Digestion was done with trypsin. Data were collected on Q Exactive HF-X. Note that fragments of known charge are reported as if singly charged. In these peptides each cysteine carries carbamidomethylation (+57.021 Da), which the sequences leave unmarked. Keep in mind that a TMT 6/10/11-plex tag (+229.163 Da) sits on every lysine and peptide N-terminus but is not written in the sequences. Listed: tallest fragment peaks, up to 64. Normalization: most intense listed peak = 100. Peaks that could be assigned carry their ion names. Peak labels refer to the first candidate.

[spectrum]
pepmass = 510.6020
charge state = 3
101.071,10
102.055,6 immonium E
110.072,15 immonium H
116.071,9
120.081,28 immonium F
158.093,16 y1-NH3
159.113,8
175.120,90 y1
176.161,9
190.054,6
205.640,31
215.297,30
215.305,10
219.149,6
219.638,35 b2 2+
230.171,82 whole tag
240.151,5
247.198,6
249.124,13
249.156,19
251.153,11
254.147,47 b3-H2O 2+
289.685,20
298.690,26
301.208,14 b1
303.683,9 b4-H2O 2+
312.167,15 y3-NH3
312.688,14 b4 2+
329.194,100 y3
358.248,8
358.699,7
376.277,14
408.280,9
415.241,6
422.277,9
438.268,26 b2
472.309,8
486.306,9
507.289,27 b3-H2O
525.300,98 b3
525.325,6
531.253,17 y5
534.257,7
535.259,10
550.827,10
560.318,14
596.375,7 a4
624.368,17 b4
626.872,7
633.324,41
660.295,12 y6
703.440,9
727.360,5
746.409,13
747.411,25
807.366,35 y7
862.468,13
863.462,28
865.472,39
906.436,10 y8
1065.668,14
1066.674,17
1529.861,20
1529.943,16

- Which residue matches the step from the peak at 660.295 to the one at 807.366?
  Between the peaks lies a gap of 147.071, matching phenylalanine (F), for which the residue mass is 147.068.

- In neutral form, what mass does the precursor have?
  1528.784 Da, obtained as 3 × (m/z − 1.00728).

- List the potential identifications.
  AHSVVFESDGPR
Probability: 0.99